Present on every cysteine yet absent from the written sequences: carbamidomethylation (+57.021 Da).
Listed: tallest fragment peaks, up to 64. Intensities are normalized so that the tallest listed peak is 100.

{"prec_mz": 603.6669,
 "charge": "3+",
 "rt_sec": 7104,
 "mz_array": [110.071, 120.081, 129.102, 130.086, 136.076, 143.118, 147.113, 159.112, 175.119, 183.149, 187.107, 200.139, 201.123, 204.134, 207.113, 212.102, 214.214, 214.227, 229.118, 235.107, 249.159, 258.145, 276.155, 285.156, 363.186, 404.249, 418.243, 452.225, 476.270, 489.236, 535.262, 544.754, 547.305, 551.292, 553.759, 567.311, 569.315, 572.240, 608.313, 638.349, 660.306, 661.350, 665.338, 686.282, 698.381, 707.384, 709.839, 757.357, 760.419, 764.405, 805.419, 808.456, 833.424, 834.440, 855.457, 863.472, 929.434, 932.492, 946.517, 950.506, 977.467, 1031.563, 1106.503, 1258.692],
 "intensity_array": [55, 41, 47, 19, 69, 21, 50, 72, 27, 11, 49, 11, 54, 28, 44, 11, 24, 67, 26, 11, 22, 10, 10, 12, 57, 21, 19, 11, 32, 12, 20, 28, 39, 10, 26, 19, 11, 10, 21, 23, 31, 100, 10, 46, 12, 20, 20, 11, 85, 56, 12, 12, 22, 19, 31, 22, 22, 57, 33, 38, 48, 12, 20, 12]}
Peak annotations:
110.071  imm H
159.112  a2
187.107  b2
201.123  internal-LS
258.145  y2-H2O
276.155  y2
285.156  internal-VNA
363.186  y3
476.270  y4
547.305  y5
551.292  b6
608.313  b7
661.350  y6
698.381  y14(2+)
707.384  b8
760.419  y7
764.405  b9
855.457  y18(2+)
863.472  b10
932.492  b11-H2O
946.517  y9
950.506  b11
1031.563  b12-H2O
1258.692  y13
Likeliest peptide: VSGGLHGVGVSVVNALSKE
Assignment confidence: firm
PTMs: none; Elemental formula: C78H133N23O26; Monoisotopic mass: 1807.9792 Da; Precursor mass error: -0.2 ppm; Intensity explained: 47%; Backbone bonds with an ion: 15 of 18; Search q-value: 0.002; Neutral mass: 1807.979 Da; Peptide ends: one end was not made by the enzyme

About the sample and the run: The sample: organism: microbial mat metagenome (Epsilon- and Gammaproteobacteria); material: filamentous microbial biofilm; setting: shallow-water marine gas vent, about 3 m depth; extract: total protein, Laemmli buffer and urea, in-gel trypsin digest; method: label-free nanoLC-MS/MS, C18, Q Exactive HF, data-dependent acquisition. Proteins were cut into peptides with trypsin.